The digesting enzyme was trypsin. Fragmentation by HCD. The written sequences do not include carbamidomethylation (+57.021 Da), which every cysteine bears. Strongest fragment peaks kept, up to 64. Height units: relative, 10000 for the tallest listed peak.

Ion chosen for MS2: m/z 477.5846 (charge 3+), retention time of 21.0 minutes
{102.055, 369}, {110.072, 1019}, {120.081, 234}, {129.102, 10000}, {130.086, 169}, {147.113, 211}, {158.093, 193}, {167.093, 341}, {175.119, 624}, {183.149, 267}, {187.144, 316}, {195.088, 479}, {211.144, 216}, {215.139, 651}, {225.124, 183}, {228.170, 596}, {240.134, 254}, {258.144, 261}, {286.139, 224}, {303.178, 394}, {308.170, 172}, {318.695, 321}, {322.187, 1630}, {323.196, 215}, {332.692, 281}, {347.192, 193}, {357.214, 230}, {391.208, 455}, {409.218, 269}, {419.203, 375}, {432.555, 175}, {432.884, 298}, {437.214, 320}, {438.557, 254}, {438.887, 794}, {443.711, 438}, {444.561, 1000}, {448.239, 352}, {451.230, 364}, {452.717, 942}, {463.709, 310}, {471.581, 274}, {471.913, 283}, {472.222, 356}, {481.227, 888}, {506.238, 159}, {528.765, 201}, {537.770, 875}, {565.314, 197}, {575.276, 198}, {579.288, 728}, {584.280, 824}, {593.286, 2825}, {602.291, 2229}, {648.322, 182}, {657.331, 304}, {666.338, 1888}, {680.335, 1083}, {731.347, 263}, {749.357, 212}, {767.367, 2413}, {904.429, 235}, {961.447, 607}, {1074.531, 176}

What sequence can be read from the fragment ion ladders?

The precursor at m/z 477.5846 with charge 3+ has a neutral mass of 1429.732 Da.

y series | from C-terminus | start H2O + H+ (19.018):
y1 175.119: +156.101 = R
y2 322.187: +147.068 = F
y3 451.230: +129.043 = possibly E
y4 579.288: +128.058 = Q
y5 680.335: +101.047 = T
y6 767.367: +87.032 = S
y7 904.429: +137.062 = H
y8 961.447: +57.018 = G
y9 1074.531: +113.084 = L/I
Final y -> MH+: 356.21 = a stretch of undetermined residues

The b ions, taken from the N-terminus, build up from a proton (1.007):
b2 228.170: +227.163 = a gap that could be K + V
b3 357.214: +129.044 = E

These singly charged ions give only part of the sequence: {227.163}ELGHSTQ{129.043}FR. L is written for L/I.

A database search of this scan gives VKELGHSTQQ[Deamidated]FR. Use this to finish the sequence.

Gap 227.163 -> VK (227.163)
Gap 129.043 -> Q[Deamidated] (129.043)
Whole peptide: calculated 1429.731 Da, measured 1429.732.

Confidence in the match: very likely, 95%
Peaks accounted for: 102.055 [immonium E]; 110.072 [immonium H]; 120.081 [immonium F]; 158.093 [y1-NH3]; 167.093 [GH-CO internal]; 175.119 [y1]; 195.088 [GH internal]; 211.144 [b2-NH3]; 228.170 [b2]; 240.134 [KE-H2O internal]; 258.144 [KE internal]; 308.170 [LGH internal]; 322.187 [y2]; 332.692 [b6^2+]; 357.214 [b3]; 437.214 [ELGH internal]; 443.711 [y7-H2O^2+]; 444.561 [y11^3+]; 451.230 [y3]; 452.717 [y7^2+]; 471.581 [precursor-H2O^3+]; 471.913 [precursor-NH3^3+]; 472.222 [y8-H2O^2+]; 481.227 [y8^2+]; 528.765 [y9-H2O^2+]; 537.770 [y9^2+]; 579.288 [y4]; 593.286 [y10-H2O^2+]; 602.291 [y10^2+]; 657.331 [y11-H2O^2+]; 666.338 [y11^2+]; 680.335 [y5]; 749.357 [y6-H2O]; 767.367 [y6]; 904.429 [y7]; 961.447 [y8]; 1074.531 [y9]